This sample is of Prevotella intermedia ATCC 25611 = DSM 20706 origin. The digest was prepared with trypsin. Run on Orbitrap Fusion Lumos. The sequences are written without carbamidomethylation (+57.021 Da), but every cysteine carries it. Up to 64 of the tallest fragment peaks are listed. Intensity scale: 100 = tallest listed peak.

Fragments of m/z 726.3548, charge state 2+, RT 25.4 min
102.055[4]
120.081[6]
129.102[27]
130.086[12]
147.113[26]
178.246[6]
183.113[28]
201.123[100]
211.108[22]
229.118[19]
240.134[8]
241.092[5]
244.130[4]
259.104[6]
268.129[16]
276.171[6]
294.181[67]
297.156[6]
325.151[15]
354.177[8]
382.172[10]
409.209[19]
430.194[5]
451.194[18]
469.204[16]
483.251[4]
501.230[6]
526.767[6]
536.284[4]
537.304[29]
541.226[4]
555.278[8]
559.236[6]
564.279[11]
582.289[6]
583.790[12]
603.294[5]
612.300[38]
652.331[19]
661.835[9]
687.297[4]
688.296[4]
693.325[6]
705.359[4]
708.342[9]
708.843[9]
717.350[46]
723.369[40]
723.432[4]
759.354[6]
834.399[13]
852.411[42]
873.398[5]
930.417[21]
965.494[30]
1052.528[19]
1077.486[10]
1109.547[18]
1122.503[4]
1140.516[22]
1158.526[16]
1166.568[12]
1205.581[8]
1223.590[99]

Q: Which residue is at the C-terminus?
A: K, lysine.

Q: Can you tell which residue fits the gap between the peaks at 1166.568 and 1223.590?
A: The observed gap, 57.022, agrees with the residue mass of glycine (G), 57.021.

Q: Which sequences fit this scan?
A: EVGGGSLEADKDFK (confidence 0.99)

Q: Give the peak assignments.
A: [(102.06, "a1"), (120.08, "imm F"), (129.10, "y1-H2O"), (130.09, "y1-NH3"), (147.11, "y1"), (201.12, "a2"), (211.11, "b2-H2O"), (229.12, "b2"), (244.13, "int DK"), (259.10, "int GGGS"), (268.13, "b3-H2O"), (276.17, "y2-H2O"), (294.18, "y2"), (325.15, "b4-H2O"), (382.17, "b5-H2O"), (409.21, "y3"), (430.19, "int ADKD"), (469.20, "b6-H2O"), (483.25, "y8²⁺"), (526.77, "y9²⁺"), (537.30, "y4"), (555.28, "y10²⁺"), (582.29, "b7-H2O"), (583.79, "y11²⁺"), (603.29, "y12-H2O²⁺"), (612.30, "y12²⁺"), (652.33, "y5"), (661.84, "y13²⁺"), (705.36, "y6-H2O"), (717.35, "p-H2O²⁺"), (723.37, "y6"), (834.40, "y7-H2O"), (852.41, "y7"), (965.49, "y8"), (1052.53, "y9"), (1109.55, "y10"), (1140.52, "b12-H2O"), (1158.53, "b12"), (1166.57, "y11"), (1205.58, "y12-H2O"), (1223.59, "y12")]